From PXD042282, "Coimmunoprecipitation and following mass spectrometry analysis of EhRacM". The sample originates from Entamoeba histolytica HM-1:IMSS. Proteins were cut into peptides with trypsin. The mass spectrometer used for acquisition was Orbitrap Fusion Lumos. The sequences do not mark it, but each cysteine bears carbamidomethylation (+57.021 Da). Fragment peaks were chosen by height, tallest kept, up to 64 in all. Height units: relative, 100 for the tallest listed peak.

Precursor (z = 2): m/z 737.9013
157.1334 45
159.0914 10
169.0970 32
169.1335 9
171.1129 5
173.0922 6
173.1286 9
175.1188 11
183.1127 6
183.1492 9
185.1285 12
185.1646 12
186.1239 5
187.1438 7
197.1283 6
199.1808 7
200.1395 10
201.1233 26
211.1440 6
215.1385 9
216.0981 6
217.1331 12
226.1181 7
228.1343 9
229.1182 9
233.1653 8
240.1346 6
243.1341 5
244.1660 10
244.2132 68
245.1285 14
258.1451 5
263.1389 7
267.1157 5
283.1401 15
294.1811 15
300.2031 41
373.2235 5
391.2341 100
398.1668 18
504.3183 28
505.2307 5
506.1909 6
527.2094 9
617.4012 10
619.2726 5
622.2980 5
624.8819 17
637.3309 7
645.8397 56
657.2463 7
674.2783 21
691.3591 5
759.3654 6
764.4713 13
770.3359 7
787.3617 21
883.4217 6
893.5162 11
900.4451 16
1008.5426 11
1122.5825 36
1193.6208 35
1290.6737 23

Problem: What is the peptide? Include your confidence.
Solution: ALPANDEFILPFK 0.99

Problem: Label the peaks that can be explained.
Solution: 157.1334 a2, 169.0970 internal-PA, 183.1492 internal-LP-CO, 185.1285 b2, 211.1440 internal-LP, 217.1331 internal-PF-CO, 245.1285 internal-PF, 283.1401 internal-PAN, 294.1811 y2, 373.2235 y3-H2O, 391.2341 y3, 398.1668 internal-PAND, 504.3183 y4, 505.2307 internal-DEFI, 506.1909 internal-NDEF, 527.2094 internal-PANDE, 617.4012 y5, 637.3309 y11-NH3^2, 645.8397 y11^2, 674.2783 internal-PANDEF, 764.4713 y6, 893.5162 y7, 1008.5426 y8, 1122.5825 y9, 1193.6208 y10, 1290.6737 y11